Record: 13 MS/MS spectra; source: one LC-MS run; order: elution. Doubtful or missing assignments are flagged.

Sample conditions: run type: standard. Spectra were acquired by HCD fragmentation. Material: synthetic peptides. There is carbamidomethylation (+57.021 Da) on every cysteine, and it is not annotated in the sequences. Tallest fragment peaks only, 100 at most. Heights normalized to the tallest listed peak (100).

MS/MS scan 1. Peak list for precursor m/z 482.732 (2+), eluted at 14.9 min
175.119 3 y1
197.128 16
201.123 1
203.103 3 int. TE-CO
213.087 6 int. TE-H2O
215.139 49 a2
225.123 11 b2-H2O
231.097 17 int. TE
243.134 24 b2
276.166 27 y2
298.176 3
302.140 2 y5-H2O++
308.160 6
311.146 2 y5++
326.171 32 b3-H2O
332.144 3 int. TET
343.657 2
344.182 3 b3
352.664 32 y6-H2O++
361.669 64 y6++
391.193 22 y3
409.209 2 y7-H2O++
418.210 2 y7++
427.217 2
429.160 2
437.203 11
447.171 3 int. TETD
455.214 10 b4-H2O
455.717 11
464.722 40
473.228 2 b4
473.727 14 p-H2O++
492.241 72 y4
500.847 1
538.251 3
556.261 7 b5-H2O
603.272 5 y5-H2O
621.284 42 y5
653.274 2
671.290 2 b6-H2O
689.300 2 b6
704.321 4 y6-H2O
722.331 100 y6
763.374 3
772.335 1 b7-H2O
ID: EITETDTR (0.99)
Calculated monoisotopic mass: 963.4509 Da | Share of listed intensity explained: 85% | Precursor neutral mass: 963.449 Da

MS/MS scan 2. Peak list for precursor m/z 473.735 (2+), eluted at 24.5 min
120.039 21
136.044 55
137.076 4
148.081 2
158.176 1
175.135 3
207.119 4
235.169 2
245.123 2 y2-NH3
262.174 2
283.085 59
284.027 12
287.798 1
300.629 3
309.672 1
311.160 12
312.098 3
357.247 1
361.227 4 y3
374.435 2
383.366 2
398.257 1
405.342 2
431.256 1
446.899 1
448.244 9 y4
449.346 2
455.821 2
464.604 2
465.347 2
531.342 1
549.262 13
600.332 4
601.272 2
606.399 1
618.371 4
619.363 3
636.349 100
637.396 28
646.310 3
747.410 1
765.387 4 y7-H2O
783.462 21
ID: YFSTSVSR (0.90)
Calculated monoisotopic mass: 945.4556 Da | Share of listed intensity explained: 5% | Precursor neutral mass: 945.455 Da

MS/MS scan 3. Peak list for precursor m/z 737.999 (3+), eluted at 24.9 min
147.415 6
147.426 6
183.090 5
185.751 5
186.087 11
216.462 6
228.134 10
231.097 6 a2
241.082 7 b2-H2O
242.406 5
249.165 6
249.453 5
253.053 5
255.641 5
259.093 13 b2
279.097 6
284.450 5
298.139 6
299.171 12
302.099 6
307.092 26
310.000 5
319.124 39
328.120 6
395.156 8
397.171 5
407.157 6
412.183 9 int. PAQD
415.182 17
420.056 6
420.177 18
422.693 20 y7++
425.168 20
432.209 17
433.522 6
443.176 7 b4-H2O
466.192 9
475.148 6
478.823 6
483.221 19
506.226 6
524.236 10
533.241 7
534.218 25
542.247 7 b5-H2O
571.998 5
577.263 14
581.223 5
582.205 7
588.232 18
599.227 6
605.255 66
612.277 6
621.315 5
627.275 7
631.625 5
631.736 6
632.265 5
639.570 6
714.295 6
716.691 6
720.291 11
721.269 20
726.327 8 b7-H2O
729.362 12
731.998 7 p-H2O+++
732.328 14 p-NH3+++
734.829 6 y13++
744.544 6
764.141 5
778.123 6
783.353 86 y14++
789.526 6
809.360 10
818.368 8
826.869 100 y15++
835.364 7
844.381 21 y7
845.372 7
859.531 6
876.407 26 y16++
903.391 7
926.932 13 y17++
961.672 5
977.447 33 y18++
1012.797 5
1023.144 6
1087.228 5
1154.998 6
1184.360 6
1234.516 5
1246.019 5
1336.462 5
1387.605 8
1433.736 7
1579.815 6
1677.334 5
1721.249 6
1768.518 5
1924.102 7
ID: EETTVSPPHTSMAPAQDEER (0.90)
Calculated monoisotopic mass: 2210.9750 Da | Share of listed intensity explained: 34% | Precursor neutral mass: 2210.975 Da

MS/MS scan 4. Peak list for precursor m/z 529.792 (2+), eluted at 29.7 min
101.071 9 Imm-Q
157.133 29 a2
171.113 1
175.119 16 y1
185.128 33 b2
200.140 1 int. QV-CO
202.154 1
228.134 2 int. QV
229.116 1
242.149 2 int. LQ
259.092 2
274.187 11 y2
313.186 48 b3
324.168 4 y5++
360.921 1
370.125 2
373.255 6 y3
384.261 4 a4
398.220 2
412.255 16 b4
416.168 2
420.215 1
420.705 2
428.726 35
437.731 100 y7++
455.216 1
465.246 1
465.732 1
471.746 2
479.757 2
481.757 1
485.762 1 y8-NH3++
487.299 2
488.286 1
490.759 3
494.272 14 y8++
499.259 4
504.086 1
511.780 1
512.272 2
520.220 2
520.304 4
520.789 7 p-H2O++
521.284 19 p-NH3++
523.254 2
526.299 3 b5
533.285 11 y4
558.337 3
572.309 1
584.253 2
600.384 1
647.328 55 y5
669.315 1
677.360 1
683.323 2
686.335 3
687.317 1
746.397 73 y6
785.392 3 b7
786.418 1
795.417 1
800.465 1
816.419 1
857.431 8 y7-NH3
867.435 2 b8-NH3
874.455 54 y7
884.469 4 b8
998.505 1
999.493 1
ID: ALQVNCVVR (0.99)
Calculated monoisotopic mass: 1057.5702 Da | Share of listed intensity explained: 84% | Precursor neutral mass: 1057.569 Da

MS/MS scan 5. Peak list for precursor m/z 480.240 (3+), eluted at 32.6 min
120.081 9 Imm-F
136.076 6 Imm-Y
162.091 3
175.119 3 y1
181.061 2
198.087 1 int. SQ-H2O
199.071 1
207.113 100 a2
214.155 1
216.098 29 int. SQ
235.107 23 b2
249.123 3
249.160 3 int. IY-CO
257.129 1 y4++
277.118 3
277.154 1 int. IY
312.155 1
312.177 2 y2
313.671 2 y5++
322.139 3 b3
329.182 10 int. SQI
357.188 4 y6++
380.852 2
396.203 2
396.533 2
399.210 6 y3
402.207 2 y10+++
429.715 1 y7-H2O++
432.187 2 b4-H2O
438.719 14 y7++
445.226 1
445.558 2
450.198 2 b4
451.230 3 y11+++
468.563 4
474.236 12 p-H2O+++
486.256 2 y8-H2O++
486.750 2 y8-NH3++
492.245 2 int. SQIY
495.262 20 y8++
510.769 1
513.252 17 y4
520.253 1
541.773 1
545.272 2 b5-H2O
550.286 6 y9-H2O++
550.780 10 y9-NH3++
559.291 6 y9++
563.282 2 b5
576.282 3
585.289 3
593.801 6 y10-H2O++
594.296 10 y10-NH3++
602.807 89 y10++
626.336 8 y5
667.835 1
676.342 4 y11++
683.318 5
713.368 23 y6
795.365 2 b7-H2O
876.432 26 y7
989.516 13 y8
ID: SFSQIYSLNSHR (0.99)
Calculated monoisotopic mass: 1437.7001 Da | Share of listed intensity explained: 92% | Precursor neutral mass: 1437.698 Da

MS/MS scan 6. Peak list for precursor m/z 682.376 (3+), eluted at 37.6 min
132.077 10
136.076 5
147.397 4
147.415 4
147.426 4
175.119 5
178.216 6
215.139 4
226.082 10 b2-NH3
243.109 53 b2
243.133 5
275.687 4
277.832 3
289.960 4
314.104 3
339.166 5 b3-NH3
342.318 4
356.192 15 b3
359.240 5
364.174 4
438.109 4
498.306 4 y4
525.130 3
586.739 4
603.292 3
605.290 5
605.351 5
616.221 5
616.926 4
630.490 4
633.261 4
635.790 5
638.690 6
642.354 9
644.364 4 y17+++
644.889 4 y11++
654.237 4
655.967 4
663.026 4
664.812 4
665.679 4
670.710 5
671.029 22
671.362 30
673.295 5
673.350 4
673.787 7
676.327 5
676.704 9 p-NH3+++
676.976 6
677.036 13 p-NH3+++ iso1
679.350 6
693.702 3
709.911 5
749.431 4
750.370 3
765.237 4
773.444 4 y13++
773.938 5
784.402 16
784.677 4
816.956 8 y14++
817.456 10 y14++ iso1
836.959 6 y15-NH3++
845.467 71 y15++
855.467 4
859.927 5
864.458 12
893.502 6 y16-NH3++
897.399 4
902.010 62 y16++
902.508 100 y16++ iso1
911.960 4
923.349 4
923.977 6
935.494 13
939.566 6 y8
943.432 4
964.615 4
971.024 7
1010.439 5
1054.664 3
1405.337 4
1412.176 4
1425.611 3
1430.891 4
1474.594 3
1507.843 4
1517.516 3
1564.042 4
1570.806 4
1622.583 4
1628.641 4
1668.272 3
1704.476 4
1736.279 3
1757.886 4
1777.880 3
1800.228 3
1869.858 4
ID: NQLGSQEVHLSQLIITHK (0.90)
Calculated monoisotopic mass: 2044.1065 Da | Share of listed intensity explained: 48% | Precursor neutral mass: 2044.106 Da

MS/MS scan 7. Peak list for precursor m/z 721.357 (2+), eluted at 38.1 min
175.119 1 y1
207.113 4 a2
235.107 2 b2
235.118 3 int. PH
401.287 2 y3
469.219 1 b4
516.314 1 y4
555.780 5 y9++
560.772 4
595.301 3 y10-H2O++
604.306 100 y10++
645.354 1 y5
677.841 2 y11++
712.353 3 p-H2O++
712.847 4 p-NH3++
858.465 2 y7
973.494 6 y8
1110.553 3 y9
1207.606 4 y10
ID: SFPHDNVEDLIR (0.99)
Calculated monoisotopic mass: 1440.6997 Da | Share of listed intensity explained: 97% | Precursor neutral mass: 1440.699 Da

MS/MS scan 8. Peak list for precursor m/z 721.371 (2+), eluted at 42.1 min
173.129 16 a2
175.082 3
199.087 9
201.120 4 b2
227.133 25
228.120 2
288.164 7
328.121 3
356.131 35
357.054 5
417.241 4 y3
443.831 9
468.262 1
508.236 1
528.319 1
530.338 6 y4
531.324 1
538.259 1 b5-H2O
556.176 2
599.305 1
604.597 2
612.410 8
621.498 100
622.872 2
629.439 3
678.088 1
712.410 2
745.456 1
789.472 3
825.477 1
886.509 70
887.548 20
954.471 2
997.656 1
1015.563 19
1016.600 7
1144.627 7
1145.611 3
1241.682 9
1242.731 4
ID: SLPEEPCVLEIR (0.90)
Calculated monoisotopic mass: 1440.7283 Da | Share of listed intensity explained: 8% | Precursor neutral mass: 1440.727 Da

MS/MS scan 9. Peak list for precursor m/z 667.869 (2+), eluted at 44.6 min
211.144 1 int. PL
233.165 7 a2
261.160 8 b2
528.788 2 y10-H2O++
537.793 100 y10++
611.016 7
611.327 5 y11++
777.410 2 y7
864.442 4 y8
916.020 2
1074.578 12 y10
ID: IFPLSSDIVTSR (0.90)
Calculated monoisotopic mass: 1333.7242 Da | Share of listed intensity explained: 94% | Precursor neutral mass: 1333.723 Da

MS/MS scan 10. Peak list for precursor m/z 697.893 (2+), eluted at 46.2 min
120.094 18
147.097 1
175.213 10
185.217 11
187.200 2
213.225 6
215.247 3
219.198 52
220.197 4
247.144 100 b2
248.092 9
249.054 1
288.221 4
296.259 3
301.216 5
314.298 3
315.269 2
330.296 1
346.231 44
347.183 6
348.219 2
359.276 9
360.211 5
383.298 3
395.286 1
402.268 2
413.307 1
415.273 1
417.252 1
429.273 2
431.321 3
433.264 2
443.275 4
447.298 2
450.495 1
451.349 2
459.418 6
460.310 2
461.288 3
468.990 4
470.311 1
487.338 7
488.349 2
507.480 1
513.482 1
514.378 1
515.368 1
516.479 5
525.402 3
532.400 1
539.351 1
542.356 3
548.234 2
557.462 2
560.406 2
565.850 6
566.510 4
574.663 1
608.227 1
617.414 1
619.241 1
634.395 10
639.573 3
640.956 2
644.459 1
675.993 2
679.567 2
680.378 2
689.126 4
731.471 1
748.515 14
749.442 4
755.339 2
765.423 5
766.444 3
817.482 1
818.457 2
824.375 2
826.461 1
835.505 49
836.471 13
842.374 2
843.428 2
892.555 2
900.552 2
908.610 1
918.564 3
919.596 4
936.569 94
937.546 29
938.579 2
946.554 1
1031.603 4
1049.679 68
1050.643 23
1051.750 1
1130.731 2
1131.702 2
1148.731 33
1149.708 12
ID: VFVLTSNFQAIR (0.60)
Precursor neutral mass: 1393.771 Da

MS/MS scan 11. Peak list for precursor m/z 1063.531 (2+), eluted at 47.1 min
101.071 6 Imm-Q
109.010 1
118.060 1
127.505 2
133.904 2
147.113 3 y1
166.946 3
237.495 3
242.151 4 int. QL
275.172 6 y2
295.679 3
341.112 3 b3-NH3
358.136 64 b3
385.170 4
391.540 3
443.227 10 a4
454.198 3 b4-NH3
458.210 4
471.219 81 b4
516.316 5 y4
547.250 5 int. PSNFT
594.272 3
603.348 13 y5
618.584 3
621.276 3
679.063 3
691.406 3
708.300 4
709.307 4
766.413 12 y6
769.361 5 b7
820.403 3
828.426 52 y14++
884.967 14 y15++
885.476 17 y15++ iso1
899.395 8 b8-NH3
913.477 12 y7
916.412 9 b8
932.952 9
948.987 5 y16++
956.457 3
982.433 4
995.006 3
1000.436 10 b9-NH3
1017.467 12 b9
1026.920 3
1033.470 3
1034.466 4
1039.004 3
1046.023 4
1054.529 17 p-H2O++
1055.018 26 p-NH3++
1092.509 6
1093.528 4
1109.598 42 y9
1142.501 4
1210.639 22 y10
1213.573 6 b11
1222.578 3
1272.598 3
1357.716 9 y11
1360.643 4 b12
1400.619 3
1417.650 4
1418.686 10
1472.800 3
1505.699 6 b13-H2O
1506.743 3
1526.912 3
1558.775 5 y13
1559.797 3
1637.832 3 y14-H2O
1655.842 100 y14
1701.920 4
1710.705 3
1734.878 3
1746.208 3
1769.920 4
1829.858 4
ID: NDQLPSNFTPVFYSQLQK (0.99)
Calculated monoisotopic mass: 2125.0480 Da | Share of listed intensity explained: 79% | Precursor neutral mass: 2125.047 Da

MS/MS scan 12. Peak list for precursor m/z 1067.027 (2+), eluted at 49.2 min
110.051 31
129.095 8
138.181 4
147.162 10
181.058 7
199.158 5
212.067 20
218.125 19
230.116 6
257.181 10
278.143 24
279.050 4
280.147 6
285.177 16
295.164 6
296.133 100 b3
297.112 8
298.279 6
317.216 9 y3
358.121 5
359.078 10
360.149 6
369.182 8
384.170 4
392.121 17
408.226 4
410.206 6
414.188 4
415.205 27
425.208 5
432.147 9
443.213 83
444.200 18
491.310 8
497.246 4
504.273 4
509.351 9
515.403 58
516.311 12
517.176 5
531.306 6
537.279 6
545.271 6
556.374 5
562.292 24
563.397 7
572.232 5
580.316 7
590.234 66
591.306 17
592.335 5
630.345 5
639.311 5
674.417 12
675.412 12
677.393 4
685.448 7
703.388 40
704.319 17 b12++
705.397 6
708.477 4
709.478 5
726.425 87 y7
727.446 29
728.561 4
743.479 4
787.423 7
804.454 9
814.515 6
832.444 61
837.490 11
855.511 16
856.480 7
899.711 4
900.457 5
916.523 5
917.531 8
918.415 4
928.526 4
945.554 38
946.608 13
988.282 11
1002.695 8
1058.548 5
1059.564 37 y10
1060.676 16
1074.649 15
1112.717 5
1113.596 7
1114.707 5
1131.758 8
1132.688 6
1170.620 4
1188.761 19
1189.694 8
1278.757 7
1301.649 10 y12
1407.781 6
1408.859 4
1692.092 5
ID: SAHFFLEIEGFEPNPTVAK (0.65)
Precursor neutral mass: 2132.039 Da

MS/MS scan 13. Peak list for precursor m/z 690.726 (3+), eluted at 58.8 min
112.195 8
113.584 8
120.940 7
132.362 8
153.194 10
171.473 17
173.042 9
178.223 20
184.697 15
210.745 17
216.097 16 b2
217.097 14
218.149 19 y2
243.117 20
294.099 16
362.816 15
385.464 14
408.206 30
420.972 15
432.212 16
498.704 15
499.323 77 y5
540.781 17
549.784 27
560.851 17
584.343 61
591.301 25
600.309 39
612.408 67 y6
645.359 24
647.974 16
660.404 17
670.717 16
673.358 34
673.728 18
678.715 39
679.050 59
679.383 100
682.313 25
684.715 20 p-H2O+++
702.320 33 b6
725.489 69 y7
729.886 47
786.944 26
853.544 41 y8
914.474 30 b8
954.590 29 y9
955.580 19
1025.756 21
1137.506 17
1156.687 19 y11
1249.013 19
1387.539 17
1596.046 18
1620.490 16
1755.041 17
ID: TNCVNILVTTTQLIPALAK (0.99)
Calculated monoisotopic mass: 2069.1555 Da | Share of listed intensity explained: 29% | Precursor neutral mass: 2069.156 Da